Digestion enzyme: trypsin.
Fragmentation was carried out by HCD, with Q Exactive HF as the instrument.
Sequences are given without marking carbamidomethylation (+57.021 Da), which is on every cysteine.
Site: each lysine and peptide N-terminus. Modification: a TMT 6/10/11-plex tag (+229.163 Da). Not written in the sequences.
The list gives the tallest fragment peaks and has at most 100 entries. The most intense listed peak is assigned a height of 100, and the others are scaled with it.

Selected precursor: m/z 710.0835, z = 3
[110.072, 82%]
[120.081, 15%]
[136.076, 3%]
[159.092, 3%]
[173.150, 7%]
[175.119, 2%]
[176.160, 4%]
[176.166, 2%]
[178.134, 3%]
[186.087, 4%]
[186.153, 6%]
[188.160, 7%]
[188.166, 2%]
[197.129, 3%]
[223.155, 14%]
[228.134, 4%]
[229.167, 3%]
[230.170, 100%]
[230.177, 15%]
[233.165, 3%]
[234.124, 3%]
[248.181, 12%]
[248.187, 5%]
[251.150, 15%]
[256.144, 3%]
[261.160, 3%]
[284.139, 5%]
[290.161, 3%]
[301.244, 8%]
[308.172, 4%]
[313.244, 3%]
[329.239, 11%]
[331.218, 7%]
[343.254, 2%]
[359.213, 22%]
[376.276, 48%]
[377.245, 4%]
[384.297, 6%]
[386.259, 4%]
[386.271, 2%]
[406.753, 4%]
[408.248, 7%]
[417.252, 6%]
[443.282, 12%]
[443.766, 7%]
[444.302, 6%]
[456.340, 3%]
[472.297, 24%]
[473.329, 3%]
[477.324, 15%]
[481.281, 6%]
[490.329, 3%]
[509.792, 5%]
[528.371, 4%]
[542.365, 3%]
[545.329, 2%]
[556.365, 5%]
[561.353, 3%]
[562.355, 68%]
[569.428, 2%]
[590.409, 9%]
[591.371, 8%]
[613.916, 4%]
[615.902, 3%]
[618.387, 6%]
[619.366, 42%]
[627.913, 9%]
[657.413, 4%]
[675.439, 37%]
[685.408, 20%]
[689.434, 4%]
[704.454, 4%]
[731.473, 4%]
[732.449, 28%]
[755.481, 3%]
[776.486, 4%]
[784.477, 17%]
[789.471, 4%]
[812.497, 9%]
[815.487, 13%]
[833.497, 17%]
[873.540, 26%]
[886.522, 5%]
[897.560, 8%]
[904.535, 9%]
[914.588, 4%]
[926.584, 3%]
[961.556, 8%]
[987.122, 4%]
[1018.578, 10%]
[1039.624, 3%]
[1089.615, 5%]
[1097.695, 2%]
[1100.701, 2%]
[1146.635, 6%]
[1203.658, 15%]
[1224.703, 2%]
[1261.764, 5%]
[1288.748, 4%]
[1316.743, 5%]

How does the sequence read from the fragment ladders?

The precursor ion (m/z 710.0835, charge 3+) has a neutral mass of 2127.229 Da.

y series, reading in from the C-terminus, initial value water plus a proton (19.018):
y1 376.276: +357.258 = K(+229.16)
y2 562.355: +186.079 = W
y3 675.439: +113.084 = L/I
y4 812.497: +137.058 = H
y? 1039.624: +227.127 = a gap that could be A + R, or L/I + N, or Q + V
y? 1224.703: +185.079 = a gap that could be A + N, or G + Q
Between the last y ion and the whole peptide (MH+): 903.53 = an unread stretch

b ladder, read from the N-terminal end, beginning with a proton (1.007):
b1 359.213: +358.206 = E with the terminal +229.16
b2 472.297: +113.084 = L/I
b3 619.366: +147.069 = F
b4 732.449: +113.083 = L/I
b5 833.497: +101.048 = T
b6 904.535: +71.038 = A
b7 961.556: +57.021 = G
b8 1018.578: +57.022 = G
b9 1089.615: +71.037 = A
b10 1146.635: +57.020 = G
b11 1203.658: +57.023 = G
b12 1316.743: +113.085 = L/I

The peptide ELFLTAGGAGGLHLWK is the match, with a theoretical mass of 2127.225 Da. Note that the steps do not separate L from I.

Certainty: 99%
Interpreted peaks:
* 110.072 = immonium H
* 120.081 = immonium F
* 159.092 = immonium W
* 186.087 = internal AGG
* 223.155 = internal LH-CO
* 228.134 = internal GGL
* 230.170 = intact tag
* 233.165 = internal LF-CO
* 251.150 = internal LH
* 261.160 = internal LF
* 308.172 = internal GLH
* 331.218 = a1
* 359.213 = b1
* 376.276 = y1
* 406.753 = y4++
* 444.302 = a2
* 472.297 = b2
* 545.329 = y2-NH3
* 562.355 = y2
* 591.371 = a3
* 619.366 = b3
* 675.439 = y3
* 704.454 = a4
* 732.449 = b4
* 812.497 = y4
* 815.487 = b5-H2O
* 833.497 = b5
* 886.522 = b6-H2O
* 904.535 = b6
* 961.556 = b7
* 1018.578 = b8
* 1039.624 = y7
* 1089.615 = b9
* 1146.635 = b10
* 1203.658 = b11
* 1224.703 = y10
* 1288.748 = a12
* 1316.743 = b12
Probably co-isolated: VNLEVIKPWITK (3+), giving b2 443.282, y2 477.324, b3 556.365, y3 590.409, b4 685.408, y4 776.486, b5 784.477, y5 873.540, b6 897.560